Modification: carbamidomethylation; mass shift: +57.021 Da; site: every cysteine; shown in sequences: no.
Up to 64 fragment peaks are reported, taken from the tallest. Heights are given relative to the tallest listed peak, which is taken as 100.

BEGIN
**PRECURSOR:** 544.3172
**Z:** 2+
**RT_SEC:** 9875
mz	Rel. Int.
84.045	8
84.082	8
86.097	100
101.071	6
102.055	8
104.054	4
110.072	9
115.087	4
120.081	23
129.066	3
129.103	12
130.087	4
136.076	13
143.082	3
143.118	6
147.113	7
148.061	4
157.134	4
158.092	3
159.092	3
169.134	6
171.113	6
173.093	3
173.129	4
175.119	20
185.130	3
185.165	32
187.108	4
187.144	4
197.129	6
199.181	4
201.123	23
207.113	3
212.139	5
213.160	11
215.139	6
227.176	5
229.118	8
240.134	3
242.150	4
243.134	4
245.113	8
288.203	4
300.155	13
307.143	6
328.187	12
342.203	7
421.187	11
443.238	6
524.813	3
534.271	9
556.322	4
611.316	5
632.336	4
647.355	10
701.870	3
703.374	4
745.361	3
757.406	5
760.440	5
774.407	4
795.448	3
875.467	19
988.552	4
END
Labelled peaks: 147.113 -> y1 | 307.143 -> y2 | 421.187 -> y3 | 534.271 -> y4 | 647.355 -> y5 | 760.440 -> y6 | 875.467 -> y7 | 988.552 -> y8 | 213.160 -> b2 | 328.187 -> b3 | 129.103 -> y1-H2O | 130.087 -> y1-NH3 | 185.165 -> a2 | 199.181 -> internal IL-CO | 201.123 -> internal LD-CO | 227.176 -> internal IL | 229.118 -> internal LD | 342.203 -> internal LDI | 84.082 -> imm. K-NH3 | 86.097 -> imm. L/I
Top candidate: VLDILLNCK [firm]
Calculated monoisotopic mass: 1086.6107 Da
Error: +8.4 ppm
Bond coverage: 8 of 8
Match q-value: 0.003

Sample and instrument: The sample was digested using trypsin. MS instrument: Q Exactive | fragmentation: HCD.